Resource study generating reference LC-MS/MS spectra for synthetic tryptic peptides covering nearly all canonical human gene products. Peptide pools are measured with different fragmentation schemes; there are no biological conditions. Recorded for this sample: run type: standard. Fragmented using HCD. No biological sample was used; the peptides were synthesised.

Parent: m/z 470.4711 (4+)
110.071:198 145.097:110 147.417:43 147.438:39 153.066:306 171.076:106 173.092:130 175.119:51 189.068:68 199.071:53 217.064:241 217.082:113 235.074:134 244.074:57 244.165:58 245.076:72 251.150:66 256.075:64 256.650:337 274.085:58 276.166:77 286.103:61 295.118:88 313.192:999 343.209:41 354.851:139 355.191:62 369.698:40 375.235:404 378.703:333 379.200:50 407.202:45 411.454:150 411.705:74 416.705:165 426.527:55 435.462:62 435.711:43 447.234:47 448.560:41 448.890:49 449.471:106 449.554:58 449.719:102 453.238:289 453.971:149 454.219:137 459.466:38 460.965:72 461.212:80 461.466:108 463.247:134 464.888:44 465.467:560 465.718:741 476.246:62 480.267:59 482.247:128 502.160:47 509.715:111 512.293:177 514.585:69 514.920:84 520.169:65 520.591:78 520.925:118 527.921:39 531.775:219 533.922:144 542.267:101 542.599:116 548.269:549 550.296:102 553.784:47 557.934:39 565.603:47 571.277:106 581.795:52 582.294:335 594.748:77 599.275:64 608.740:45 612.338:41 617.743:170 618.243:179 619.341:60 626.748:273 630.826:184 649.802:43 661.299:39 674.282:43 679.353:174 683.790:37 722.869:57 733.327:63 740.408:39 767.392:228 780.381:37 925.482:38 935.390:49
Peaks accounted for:
175.119,y1 +R
276.166,y2 +T
375.235,y3 +V
512.293,y4 +H
256.650,y4 2+
313.192,y5 2+ +I
740.408,y6 +D
925.482,y8 +GQ
463.247,y8 2+
531.775,y9 2+ +H
354.851,y9 3+
582.294,y10 2+ +T
630.826,y11 2+ +P
679.353,y12 2+ +P
453.238,y12 3+
722.869,y13 2+ +S
482.247,y13 3+
780.381,y14 2+ +D
520.591,y14 3+
110.071,H immonium
520.925,y14 3+ 13C
ID: MSTDSPPTHGQDIHVTR
Match confidence: fairly confident
Elemental formula: C77H123N25O28S
Calculated monoisotopic mass: 1877.8690 Da
Matched intensity: 33%
Order not shown by the fragments: M1-T3, G10-Q11